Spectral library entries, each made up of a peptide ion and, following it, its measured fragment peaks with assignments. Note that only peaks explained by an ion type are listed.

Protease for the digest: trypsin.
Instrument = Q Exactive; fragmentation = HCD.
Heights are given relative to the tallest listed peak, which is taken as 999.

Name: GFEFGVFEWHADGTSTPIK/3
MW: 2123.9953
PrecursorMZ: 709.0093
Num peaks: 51
110.071 91 Imm-H
120.081 706 Imm-F
129.102 129 y1-H2O
130.086 89 y1-NH3
147.112 149 y1
157.097 13 int(GV)
159.091 68 Imm-W
177.102 999 a2
183.149 94 int(PI-CO)
205.097 580 b2
209.103 14 int(HA)
211.144 46 int(PI)
249.122 108 int(FE-CO)
259.106 48 int(FE-H2O)
260.197 27 y2
277.117 135 int(FE)
296.150 23 int(WH-CO)
304.165 65 int(FGV)
316.127 32 b3-H2O
324.145 63 int(WH)
334.139 184 b3
339.238 19 y3-H2O
357.249 292 y3
376.187 15 int(VFE)
433.207 46 int(EFGV)
458.297 32 y4
481.207 19 b4
504.755 17 y10-H2O(2+)
513.763 120 y10(2+)
545.323 14 y5
562.264 24 int(VFEW)
598.289 24 y11-NH3(2+)
600.254 29 int(FEWH)
606.803 75 y11(2+)
619.286 25 b6-H2O
646.377 17 y6
662.318 41 y12-H2O(2+)
703.395 127 y7
735.845 16 y13-H2O(2+)
744.859 152 y13(2+)
766.346 18 b7-H2O
794.392 30 y14(2+)
818.422 189 y8
822.901 117 y15(2+)
889.461 245 y9
896.439 59 y16(2+)
951.945 28 y17-H2O(2+)
960.957 17 y17(2+)
1026.518 143 y10
1212.604 73 y11
1341.633 27 y12
Assignment confidence: very strong